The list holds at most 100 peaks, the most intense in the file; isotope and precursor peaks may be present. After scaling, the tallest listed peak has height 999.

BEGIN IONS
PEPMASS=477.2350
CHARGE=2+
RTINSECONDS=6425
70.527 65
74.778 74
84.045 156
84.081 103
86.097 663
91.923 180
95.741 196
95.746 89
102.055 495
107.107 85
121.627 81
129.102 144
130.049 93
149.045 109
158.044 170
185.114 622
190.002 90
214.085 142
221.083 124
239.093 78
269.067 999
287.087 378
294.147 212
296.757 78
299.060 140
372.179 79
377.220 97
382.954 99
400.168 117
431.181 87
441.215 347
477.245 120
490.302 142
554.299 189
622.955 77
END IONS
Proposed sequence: (fo)-EELLFM(ox)K
Assignment confidence: probable, 90%
Elemental formula: C43H68N8O14S | Monoisotopic mass: 952.4576 Da | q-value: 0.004 | Protein: Keratin, type I cytoskeletal 18 (KRT18, P05783) | Measured neutral mass: 952.455 Da
Identified fragments: 86.097 immonium L/I | 102.055 immonium E | 287.087 b2 | 441.215 y3 | 294.147 y2 | 554.299 y4 | 158.044 b1 | 84.045 immonium E-18 | 129.102 y1-18 | 490.302 y4-64 | 400.168 b3 | 84.081 immonium K-17 | 377.220 y3-64 | 130.049 a1 | 372.179 a3

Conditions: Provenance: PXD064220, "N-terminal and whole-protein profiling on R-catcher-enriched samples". Material from Homo sapiens was analysed. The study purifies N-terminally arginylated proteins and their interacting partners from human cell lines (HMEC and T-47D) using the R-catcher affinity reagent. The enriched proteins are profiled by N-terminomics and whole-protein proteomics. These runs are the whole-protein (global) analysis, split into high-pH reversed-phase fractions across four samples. The sample: material: cell line lysate, R-catcher-enriched proteins; treatment: R-catcher pull-down (N-terminal arginylation binder); extract: whole-protein tryptic digest, high-pH RPLC fractionated; fraction: high-pH fraction 01. Proteins were proteolysed with trypsin. The mass spectrometer used was Q Exactive, with HCD as the fragmentation method.